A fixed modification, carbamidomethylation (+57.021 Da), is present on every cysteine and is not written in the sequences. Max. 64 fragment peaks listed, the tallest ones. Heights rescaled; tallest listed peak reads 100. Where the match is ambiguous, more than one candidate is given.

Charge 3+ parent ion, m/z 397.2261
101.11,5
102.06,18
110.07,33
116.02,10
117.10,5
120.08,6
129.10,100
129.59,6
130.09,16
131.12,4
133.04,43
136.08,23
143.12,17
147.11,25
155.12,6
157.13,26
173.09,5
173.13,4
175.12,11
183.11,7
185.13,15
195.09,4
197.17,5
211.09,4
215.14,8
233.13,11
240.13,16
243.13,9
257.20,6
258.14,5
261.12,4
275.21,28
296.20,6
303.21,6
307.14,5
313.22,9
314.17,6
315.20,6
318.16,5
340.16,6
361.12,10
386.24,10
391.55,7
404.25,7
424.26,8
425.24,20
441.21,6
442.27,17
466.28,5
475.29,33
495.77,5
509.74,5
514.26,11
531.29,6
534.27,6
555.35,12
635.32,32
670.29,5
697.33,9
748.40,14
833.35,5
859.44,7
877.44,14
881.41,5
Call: KALELCAEKK
Match confidence: firm, 99%
Formula: C51H92N14O16S; Monoisotopic mass: 1188.6536 Da; Explained intensity: 61%; Backbone bonds with an ion: 9 of 9; From protein: Tubulin polymerization-promoting protein family member 2-like (LOC116298759, A0A6P8I5G1); Precursor neutral mass: 1188.656 Da; Stretches of unproven order: none
Peak annotations: 101.11 a1; 102.06 immonium E; 129.10 y1-H2O; 129.59 y2-NH3++; 130.09 y1-NH3; 133.04 immonium C(cam); 147.11 y1; 183.11 b2-NH3; 257.20 y2-H2O; 275.21 y2; 296.20 b3-NH3; 313.22 b3; 314.17 ALE internal; 318.16 y5++; 361.12 CAE internal; 386.24 y3-H2O; 391.55 parent-NH3+++; 404.25 y3; 424.26 b4-H2O; 425.24 b4-NH3; 442.27 b4; 475.29 y4; 495.77 y8++; 531.29 y9++; 555.35 b5; 635.32 y5; 748.40 y6; 859.44 y7-H2O; 877.44 y7

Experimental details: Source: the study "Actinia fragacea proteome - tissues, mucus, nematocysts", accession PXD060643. The origin of the sample is Actinia fragacea. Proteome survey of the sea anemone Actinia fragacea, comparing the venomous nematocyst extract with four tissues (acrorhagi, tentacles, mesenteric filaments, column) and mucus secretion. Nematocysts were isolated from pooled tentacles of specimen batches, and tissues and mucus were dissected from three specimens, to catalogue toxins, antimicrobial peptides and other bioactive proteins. Sample conditions: extract: SDT buffer protein extract, trypsin digest. Digestion was done with trypsin. Fragmentation by HCD; spectra measured on Q Exactive HF.